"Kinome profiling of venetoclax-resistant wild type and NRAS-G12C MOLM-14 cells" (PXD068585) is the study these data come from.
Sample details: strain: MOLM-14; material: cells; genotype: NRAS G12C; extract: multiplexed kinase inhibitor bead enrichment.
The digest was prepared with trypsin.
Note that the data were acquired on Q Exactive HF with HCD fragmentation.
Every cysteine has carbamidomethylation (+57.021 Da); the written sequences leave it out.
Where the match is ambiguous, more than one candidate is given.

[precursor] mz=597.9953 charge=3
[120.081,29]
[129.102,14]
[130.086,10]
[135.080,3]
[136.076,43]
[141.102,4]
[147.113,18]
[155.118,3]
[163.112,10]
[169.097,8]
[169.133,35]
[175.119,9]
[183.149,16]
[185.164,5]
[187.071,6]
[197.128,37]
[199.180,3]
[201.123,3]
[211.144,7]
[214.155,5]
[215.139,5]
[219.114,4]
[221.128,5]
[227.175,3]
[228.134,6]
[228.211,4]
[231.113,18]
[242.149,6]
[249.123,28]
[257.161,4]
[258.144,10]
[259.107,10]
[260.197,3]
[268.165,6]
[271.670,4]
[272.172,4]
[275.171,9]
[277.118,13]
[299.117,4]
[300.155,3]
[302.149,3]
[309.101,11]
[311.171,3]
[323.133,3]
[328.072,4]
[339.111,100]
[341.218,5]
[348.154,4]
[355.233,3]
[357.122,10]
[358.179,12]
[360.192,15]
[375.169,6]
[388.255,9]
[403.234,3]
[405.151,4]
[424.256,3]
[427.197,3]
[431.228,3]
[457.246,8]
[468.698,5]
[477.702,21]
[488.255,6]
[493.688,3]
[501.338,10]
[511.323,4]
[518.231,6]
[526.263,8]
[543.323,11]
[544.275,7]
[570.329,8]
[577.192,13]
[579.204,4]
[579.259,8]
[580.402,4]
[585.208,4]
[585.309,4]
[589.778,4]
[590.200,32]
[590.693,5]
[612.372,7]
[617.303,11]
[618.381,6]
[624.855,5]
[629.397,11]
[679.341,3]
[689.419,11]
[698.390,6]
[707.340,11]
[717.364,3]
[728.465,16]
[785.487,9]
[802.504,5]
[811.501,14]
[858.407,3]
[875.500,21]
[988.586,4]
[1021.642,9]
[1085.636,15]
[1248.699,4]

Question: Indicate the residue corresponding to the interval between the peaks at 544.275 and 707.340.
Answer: The distance between the peaks is 163.065, which fits the residue mass of tyrosine (Y), 163.063.

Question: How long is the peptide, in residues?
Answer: The peptide is 15 residues long.

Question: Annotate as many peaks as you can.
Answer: 147.113 -> y1 +K, 275.171 -> y2 +Q, 388.255 -> y3 +L, 501.338 -> y4 +L, 629.397 -> y5 +Q, 728.465 -> y6 +V, 875.500 -> y7 +M[+15.9949], 988.586 -> y8 +I, 1085.636 -> y9 +P, 543.323 -> y9++, 1248.699 -> y10 +Y, 624.855 -> y10++, 277.118 -> b2 +EF, 348.154 -> b3 +A, 544.275 -> b5 +PV, 707.340 -> b6 +Y, 129.102 -> y1-H2O, 130.086 -> y1-NH3, 257.161 -> y2-H2O, 258.144 -> y2-NH3, 612.372 -> y5-NH3, 811.501 -> y7-CH4SO, 1021.642 -> y9-CH4SO, 511.323 -> y9-CH4SO++, 259.107 -> b2-H2O, 427.197 -> b4-H2O, 526.263 -> b5-H2O, 249.123 -> a2, 679.341 -> a6, 268.165 -> int(APV), 341.218 -> int(VQL), 355.233 -> int(QLL), 358.179 -> int(PIM[+15.9949]), 360.192 -> int(PVY), 375.169 -> int(M[+15.9949]VQ), 431.228 -> int(APVY), 457.246 -> int(PVYP), 488.255 -> int(IM[+15.9949]VQ), 570.329 -> int(PVYPI), 585.309 -> int(PIM[+15.9949]VQ), 698.390 -> int(PIM[+15.9949]VQL), 717.364 -> int(PVYPIM[+15.9949]), 120.081 -> F immonium, 136.076 -> Y immonium

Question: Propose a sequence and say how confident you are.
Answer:
1. EFAPVYPIM[+15.9949]VQLLQK: near certain

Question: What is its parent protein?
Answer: Conserved oligomeric Golgi complex subunit 5 (COG5, Q9UP83), residues 840 to 854.